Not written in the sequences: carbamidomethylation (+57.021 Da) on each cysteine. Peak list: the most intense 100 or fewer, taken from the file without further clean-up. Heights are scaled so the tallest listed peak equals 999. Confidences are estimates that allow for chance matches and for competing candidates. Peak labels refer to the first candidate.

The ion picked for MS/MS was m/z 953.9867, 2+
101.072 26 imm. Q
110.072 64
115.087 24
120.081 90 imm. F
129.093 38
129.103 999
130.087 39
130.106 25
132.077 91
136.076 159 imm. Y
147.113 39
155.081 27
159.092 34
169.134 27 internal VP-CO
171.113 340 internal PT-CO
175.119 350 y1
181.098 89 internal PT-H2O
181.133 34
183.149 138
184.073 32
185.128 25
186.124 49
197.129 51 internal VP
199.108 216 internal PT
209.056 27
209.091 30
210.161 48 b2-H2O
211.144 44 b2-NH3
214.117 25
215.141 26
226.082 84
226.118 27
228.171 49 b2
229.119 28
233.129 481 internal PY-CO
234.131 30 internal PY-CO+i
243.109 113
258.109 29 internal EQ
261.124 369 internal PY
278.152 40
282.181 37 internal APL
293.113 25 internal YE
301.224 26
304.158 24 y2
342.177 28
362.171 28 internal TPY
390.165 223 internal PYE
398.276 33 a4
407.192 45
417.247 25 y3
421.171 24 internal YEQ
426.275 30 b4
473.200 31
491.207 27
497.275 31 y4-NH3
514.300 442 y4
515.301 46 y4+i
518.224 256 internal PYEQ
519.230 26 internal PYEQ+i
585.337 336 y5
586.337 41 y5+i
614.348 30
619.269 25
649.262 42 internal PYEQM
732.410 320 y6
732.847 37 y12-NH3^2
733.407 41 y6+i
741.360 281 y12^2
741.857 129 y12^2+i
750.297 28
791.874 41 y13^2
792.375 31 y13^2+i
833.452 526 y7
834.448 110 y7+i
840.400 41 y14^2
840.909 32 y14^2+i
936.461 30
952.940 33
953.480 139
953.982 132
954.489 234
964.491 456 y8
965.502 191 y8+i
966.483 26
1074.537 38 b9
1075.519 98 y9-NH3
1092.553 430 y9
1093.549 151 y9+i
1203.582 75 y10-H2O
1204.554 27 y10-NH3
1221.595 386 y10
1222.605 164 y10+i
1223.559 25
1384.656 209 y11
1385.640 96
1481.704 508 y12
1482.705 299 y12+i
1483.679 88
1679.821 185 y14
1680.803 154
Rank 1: KVPTPYEQMTFAPLER
Reliability: almost certain
PTMs: none
Chemical formula: C87H135N21O25S
Calculated monoisotopic mass: 1905.9659 Da
Matched intensity: 73%
Backbone bonds with an ion: 14 of 15
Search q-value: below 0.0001
From protein: Small ribosomal subunit protein uS4m (NAM9, Q7SA90)
Protein's organism: Neurospora crassa
Residues whose order the peaks leave open: K1-V2

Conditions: The sample comes from Neurospora crassa. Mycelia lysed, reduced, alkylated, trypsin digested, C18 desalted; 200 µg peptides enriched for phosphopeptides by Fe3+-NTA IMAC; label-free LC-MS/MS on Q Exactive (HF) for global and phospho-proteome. Experimental condition: strain: FGSC 2489; genotype: wild type; medium: Vogel's salts, pre-grown on 2% sucrose; treatment: D-galacturonic acid + L-rhamnose; dose: 1 mM each; time: 2 minute. The peptides result from digestion with trypsin.